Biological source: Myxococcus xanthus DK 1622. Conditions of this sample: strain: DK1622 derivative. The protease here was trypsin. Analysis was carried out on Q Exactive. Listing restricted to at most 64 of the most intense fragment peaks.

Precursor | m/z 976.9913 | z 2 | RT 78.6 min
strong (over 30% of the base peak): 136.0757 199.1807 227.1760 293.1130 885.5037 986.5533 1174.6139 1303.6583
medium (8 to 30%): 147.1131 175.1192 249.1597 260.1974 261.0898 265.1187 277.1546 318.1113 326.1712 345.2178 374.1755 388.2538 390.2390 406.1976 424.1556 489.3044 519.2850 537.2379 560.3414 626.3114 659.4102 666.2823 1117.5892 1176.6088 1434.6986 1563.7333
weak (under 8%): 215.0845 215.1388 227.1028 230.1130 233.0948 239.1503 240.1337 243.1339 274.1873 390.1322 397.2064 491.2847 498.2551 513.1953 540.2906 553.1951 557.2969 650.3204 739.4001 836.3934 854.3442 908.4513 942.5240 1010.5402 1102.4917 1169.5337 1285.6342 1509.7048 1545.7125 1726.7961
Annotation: y1 +K 147.1131 | y2 +L 260.1974 | y4 +GA 388.2538 | y5 +T 489.3044 | y6 +A 560.3414 | y7 +V 659.4102 | y9 +PE 885.5037 | y10 +T 986.5533 | y11 +M 1117.5892 | y12 +G 1174.6139 | y13 +E 1303.6583 | y14 +M 1434.6986 | y15 +E 1563.7333 | y16 +Y 1726.7961 | b2 +IL 227.1760 | b3 +Y 390.2390 | b4 +E 519.2850 | b5 +M 650.3204 | b7 +EG 836.3934 | a2 199.1807 | a4 491.2847 | int(MT-18) 215.0845 | int(PE) 227.1028 | int(ATG) 230.1130 | int(MT) 233.0948 | int(LY-28) 249.1597 | int(EM) 261.0898 | int(YE-28) 265.1187 | int(LY) 277.1546 | int(YE) 293.1130 | int(MEG) 318.1113 | int(PEV) 326.1712 | int(EME) 390.1322 | int(PEVA) 397.2064 | int(LYE) 406.1976 | int(YEM) 424.1556 | int(PEVAT) 498.2551 | int(LYEM) 537.2379 | int(YEME) 553.1951 | imm. Y 136.0757
Top hit: ILYEMEGMTPEVATGALK
Confidence: 99%
Modifications: none
Molecular formula: C86H141N19O28S2
Theoretical neutral mass: 1951.9635 Da
Precursor error: +2.3 ppm
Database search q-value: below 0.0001
Source protein: Large ribosomal subunit protein uL16 (rplP, Q1D768)